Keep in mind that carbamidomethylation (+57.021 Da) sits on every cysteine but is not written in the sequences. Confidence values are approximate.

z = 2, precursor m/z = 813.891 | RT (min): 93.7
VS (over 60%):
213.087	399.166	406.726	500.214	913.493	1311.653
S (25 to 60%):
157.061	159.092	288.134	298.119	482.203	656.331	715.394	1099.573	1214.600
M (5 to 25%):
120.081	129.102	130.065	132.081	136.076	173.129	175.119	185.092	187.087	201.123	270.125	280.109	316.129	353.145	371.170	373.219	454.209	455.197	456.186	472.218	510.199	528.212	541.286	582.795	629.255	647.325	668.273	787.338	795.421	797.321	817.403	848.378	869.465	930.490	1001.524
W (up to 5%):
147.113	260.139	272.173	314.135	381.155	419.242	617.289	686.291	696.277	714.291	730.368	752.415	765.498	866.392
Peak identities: 159.09 [imm. W], 175.12 [y(1)+], 185.09 [int(PD-CO)], 213.09 [int(PD)], 288.13 [a(2)+], 298.12 [b(2)-H2O+], 316.13 [b(2)+], 399.17 [int(WPD)], 406.73 [y(7)++], 419.24 [y(3)+], 500.21 [a(4)+], 510.20 [b(4)-H2O+], 528.21 [b(4)+], 541.29 [y(9)-H2O++], 647.33 [y(11)-H2O++], 656.33 [y(11)++], 686.29 [a(5)+], 696.28 [b(5)-H2O+], 714.29 [b(5)+], 715.39 [y(6)+], 795.42 [y(7)-NH3+], 797.32 [b(6)-H2O+], 913.49 [y(8)+], 1099.57 [y(9)+], 1214.60 [y(10)+], 1311.65 [y(11)+]
What it could be:
* EWPDWTPPAQMLR - firm
Modifications: none
Elemental formula: C75H107N19O20S
Intensity explained: 70%
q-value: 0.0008
Observed mass: 1625.767 Da
Residues whose order the peaks leave open: E1-W2, P8-Q10, M11-L12

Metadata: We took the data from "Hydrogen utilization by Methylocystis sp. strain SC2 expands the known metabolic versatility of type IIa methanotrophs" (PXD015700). Organism(s): Methylocystis hydrogenophila. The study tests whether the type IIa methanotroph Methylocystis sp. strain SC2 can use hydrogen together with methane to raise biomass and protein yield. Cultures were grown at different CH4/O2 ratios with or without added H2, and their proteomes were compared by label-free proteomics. The sample: strain: SC2; material: cells. Proteins were subjected to digestion with trypsin. MS instrument: Q Exactive.